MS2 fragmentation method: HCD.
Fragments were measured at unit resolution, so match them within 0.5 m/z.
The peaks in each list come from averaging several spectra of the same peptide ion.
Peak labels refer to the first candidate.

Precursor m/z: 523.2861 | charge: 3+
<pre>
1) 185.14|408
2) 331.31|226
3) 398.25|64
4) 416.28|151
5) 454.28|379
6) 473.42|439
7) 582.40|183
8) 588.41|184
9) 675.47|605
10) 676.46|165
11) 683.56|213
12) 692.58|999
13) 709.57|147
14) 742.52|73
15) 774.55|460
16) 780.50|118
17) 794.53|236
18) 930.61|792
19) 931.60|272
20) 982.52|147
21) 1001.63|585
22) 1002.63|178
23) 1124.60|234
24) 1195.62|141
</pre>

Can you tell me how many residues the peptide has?
A total of 17 residues.

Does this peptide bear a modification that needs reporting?
Modifications to report: none.

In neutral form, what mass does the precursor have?
1566.836 Da, i.e. (m/z − 1.00728) × 3.

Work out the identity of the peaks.
y3 331.31 | y5 473.42 | y6 588.41 | y7 675.47 | y8 774.55 | y10 930.61 | y11 1001.63 | y15++ 692.58 | b2 185.14 | b9 794.53 | y15-H2O++ 683.56 | y7 M+1 676.46 | y10 M+1 931.60 | y11 M+1 1002.63

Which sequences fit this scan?
LAGTSHAGVVSDAAALK (prob. 99%)

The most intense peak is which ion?
Ion: y15++. m/z: 692.58. Corresponds to the last 15 residues (GTSHAGVVSDAAALK), charge 2+.